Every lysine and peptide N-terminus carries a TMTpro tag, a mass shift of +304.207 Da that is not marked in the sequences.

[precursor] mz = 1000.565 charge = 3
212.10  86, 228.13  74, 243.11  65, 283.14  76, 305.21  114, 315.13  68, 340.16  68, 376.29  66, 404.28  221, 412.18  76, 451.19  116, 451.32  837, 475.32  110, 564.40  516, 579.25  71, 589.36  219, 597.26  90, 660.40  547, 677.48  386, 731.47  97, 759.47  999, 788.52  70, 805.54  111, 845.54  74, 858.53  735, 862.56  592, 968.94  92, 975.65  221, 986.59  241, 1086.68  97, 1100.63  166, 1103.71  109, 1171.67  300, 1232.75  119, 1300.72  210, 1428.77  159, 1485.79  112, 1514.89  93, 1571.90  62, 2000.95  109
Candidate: VANAVVQNAEQGPNAEQLGQLLK, firm
PTMs: only the fixed ones; Molecular formula: C118[13C]14H221N33[15N]4O41; Theoretical neutral mass: 2998.6697 Da; Bond coverage: 20 of 22; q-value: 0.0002; Source protein: Serine/threonine-protein phosphatase 6 regulatory subunit 1 (Ppp6r1, Q7TSI3); Protein positions: 470-492; Precursor neutral mass: 2998.673 Da
Peak annotations:
212.10  86 (int(PN)), 228.13  74 (int(VQ)), 243.11  65 (int(QN)), 283.14  76 (int(QGP)), 305.21  114 (whole tag), 315.13  68 (int(NAE)), 340.16  68 (int(GPNA)), 376.29  66 (a1), 404.28  221 (b1), 412.18  76 (int(EQGP)), 451.19  116 (?), 451.32  837 (y1), 475.32  110 (b2), 564.40  516 (y2), 579.25  71 (?), 589.36  219 (b3), 597.26  90 (?), 660.40  547 (b4), 677.48  386 (y3), 731.47  97 (a5), 759.47  999 (b5), 788.52  70 (y4-NH3), 805.54  111 (y4), 845.54  74 (y5-NH3), 858.53  735 (b6), 862.56  592 (y5), 968.94  92 (?), 975.65  221 (y6), 986.59  241 (b7), 1086.68  97 (y7-NH3), 1100.63  166 (b8), 1103.71  109 (y7), 1171.67  300 (b9), 1232.75  119 (y8), 1300.72  210 (b10), 1428.77  159 (b11), 1485.79  112 (b12), 1514.89  93 (y11), 1571.90  62 (y12), 2000.95  109 (?)

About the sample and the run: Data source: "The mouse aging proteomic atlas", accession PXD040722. Species of origin: Mus musculus. Conditions of this sample: strain: C57BL/6J; genotype: wild type; mixed in run: ages 6, 15, 24 and 30 months. The digest was prepared with trypsin. Recorded on Orbitrap Fusion Lumos.